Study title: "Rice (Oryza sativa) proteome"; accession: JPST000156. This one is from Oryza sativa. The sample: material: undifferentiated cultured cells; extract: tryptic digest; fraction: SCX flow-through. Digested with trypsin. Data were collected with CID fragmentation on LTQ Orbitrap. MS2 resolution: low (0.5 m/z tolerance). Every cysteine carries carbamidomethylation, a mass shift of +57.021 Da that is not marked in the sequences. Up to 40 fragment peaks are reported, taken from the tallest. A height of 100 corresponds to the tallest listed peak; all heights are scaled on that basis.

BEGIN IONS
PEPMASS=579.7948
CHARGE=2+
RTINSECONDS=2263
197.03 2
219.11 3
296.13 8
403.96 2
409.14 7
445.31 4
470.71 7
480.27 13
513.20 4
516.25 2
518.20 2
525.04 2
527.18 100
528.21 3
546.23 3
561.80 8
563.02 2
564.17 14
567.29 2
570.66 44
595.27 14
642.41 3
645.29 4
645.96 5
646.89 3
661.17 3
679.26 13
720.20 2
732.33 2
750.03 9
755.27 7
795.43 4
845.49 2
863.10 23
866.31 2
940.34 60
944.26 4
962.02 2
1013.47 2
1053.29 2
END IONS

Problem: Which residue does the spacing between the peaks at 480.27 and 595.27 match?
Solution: The observed gap, 115.00, agrees with the residue mass of aspartate (D), 115.03.

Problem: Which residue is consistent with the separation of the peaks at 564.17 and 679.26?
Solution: The step is 115.09; aspartate (D) has residue mass 115.03 and matches it.

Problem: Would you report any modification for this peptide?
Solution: Nope.

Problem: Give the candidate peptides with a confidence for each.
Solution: PVVIADCGQLS
Match confidence: very strong

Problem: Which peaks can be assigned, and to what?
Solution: 197.03 -> b2; 219.11 -> y2; 296.13 -> b3; 409.14 -> b4; 480.27 -> b5; 546.23 -> y5-18; 564.17 -> y5; 570.66 -> precursor-18(2+); 595.27 -> b6; 661.17 -> y6-18; 679.26 -> y6; 755.27 -> b7; 940.34 -> b9

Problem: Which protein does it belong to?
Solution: Peptidyl-prolyl cis-trans isomerase (Os02g0121300, A0A0P0VE12), residues 162 to 172.